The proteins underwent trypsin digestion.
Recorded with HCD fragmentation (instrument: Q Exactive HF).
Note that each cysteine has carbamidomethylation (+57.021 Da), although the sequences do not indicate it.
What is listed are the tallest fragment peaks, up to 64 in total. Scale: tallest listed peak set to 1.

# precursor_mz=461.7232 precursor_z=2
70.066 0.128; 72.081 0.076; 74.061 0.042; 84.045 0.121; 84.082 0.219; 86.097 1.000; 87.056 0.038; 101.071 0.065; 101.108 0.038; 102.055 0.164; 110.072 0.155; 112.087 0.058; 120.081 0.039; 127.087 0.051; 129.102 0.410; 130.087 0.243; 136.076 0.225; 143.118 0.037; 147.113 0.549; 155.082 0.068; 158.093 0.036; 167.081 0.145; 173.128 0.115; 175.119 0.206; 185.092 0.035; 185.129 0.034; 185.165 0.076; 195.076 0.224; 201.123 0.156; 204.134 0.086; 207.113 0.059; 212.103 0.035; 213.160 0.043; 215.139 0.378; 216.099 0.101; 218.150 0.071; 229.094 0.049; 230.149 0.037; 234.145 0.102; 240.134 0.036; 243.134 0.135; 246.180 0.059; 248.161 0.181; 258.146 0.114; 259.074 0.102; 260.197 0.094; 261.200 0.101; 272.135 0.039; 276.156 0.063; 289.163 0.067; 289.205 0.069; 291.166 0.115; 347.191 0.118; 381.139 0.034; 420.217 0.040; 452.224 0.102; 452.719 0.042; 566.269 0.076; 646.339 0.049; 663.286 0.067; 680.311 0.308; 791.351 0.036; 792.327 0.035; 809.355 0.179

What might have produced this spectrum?
LENNYNR
Confidence: confident, 99%

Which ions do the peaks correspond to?
immonium L/I 86.097 | a2 215.139 | y5 680.311 | immonium Y 136.076 | y1 175.119 | y6 809.355 | immonium E 102.055 | b2 243.134 | immonium E-H2O 84.045 | y3 452.224 | y4 566.269 | y2 289.163 | y5-NH3 663.286 | immonium R-NH3 112.087 | p-H2O^2 452.719 | y2-NH3 272.135 | immonium N 87.056 | y6-H2O 791.351 | y1-NH3 158.093 | y6-NH3 792.327